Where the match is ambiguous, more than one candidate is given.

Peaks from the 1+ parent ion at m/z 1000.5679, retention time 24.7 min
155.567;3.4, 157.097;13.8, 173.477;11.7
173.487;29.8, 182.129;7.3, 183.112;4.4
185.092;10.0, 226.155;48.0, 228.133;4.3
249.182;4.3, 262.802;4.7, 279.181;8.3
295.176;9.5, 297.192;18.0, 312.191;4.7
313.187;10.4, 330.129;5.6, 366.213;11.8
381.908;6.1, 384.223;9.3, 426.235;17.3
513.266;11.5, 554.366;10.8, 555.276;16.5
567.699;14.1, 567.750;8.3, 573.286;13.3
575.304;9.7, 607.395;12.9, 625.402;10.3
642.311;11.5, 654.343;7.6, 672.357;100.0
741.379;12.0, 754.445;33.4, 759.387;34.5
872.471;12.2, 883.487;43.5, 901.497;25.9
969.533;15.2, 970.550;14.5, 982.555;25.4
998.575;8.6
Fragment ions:
y(5)	575.304
y(6)	672.357
y(7)	759.387
y(8)	872.471
b(5)	554.366
b(6)	625.402
b(7)	754.445
b(8)	883.487
y(6)-18	654.343
y(7)-18	741.379
b(6)-18	607.395
prec-18	982.555
int. SP-28	157.097
int. SP	185.092
int. PK	226.155
int. SPK-18	295.176
int. PKA	297.192
int. SPK	313.187
int. AEE	330.129
int. SPKA	384.223
int. PKAE	426.235
int. PKAEE	555.276
Best hit: KLSPKAEEV
Match confidence: confident, 99%
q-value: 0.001
Neutral mass: 999.561 Da
Order taken from the database: none

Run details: Derived from Homo sapiens. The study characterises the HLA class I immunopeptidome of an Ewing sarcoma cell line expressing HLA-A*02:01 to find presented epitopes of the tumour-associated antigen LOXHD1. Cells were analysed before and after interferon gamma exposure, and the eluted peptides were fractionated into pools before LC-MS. The analysis was done without digesting the sample with a protease. The mass spectrometer was Orbitrap Fusion.